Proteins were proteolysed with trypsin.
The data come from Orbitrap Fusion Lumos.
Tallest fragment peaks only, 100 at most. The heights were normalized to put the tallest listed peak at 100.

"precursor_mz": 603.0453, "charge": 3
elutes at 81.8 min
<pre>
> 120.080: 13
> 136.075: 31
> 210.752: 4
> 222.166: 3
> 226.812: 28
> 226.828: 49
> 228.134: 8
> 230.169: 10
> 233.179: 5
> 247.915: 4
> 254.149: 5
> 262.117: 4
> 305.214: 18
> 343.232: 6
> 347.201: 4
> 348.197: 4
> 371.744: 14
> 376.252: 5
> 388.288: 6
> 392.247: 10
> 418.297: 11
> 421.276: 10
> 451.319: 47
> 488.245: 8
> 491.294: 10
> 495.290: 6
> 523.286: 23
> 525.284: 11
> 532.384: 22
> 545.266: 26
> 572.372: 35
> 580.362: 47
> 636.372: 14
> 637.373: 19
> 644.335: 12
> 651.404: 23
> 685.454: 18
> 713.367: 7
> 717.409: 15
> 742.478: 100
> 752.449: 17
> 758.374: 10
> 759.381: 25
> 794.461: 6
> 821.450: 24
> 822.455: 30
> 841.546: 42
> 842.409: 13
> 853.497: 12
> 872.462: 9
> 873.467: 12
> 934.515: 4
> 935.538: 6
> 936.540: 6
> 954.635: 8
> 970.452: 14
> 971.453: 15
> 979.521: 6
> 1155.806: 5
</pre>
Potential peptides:
* [TMTpro]-PLGIGVLTTAEK[TMTpro], 0.99
Mods: a TMTpro tag on the N-terminus and a TMTpro tag on K12; Molecular formula: C70[13C]14H145N15[15N]4O23; Explained intensity: 39%; Bond coverage: 9 of 11; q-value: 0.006; Observed mass: 1806.114 Da
Labelled peaks: 228.134 = int GIG, 305.214 = whole tag, 451.319 = y1, 572.372 = b3, 580.362 = y2, 651.404 = y3, 685.454 = b4, 742.478 = b5, 752.449 = y4, 841.546 = b6, 853.497 = y5, 954.635 = b7